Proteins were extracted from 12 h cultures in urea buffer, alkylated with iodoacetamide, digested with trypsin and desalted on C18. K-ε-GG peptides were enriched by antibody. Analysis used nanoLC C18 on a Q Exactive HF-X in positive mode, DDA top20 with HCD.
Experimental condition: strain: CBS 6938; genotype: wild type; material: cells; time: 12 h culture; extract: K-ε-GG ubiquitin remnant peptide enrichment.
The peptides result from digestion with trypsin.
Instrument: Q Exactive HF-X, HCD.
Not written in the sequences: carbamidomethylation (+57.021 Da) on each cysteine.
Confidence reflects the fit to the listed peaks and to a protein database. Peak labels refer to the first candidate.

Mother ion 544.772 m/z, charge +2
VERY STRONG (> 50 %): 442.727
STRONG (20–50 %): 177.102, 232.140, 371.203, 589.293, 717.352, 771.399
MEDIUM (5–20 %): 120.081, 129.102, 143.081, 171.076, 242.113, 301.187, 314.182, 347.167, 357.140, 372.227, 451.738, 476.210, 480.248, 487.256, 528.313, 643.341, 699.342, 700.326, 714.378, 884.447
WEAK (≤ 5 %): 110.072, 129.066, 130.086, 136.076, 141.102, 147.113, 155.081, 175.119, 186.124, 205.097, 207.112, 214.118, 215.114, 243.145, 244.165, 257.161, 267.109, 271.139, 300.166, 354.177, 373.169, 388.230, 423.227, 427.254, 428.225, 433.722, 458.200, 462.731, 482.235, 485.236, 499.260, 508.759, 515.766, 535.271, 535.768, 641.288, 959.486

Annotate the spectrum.
* 175.119 = y1
* 232.140 = y2
* 347.167 = y3
* 476.210 = y4
* 589.293 = y5
* 371.203 = b3
* 458.200 = y4-H2O
* 700.326 = y6-H2O
* 354.177 = b3-NH3
* 482.235 = b4-H2O
* 242.113 = b4-NH3++
* 215.114 = a2
* 535.768 = parent-H2O++

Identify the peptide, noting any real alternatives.
QNKEIEDGR (very strong)

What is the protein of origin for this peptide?
O-fucosyltransferase family protein (A0A0F7ST57), residues 228 to 236.

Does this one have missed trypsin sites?
The enzyme failed to cut after K3, giving a count of 1.

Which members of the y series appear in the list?
y1, y2, y3, y4 and y5.